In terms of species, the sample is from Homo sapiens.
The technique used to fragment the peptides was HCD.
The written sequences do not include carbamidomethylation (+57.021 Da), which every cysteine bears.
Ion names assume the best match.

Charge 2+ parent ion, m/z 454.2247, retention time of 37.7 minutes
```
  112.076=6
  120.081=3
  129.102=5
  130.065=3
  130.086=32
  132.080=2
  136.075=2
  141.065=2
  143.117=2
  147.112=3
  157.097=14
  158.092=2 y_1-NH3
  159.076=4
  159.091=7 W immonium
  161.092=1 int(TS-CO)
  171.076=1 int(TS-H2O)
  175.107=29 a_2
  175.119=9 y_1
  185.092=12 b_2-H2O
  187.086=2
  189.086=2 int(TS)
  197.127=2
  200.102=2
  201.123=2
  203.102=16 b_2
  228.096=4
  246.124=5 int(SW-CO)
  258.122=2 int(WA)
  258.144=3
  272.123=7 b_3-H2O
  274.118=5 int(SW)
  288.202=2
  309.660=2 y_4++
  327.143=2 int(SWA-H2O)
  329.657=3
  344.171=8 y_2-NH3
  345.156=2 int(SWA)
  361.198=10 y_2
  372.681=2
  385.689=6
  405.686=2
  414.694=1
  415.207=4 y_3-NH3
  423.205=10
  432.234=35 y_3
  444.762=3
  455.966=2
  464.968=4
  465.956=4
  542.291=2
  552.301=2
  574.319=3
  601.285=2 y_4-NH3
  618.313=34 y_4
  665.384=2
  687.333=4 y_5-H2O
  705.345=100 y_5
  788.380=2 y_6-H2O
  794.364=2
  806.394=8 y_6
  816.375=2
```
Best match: TTSWAWR (0.99)
PTMs: none
Formula: C42H58N12O11
Precursor mass error: +0.1 ppm
Intensity explained: 68%
Cleavages seen: 6 of 6
Source protein: Lysophospholipid acyltransferase LPCAT4 (LPCAT4, Q643R3)
Species: Homo sapiens
Stretches of unproven order: none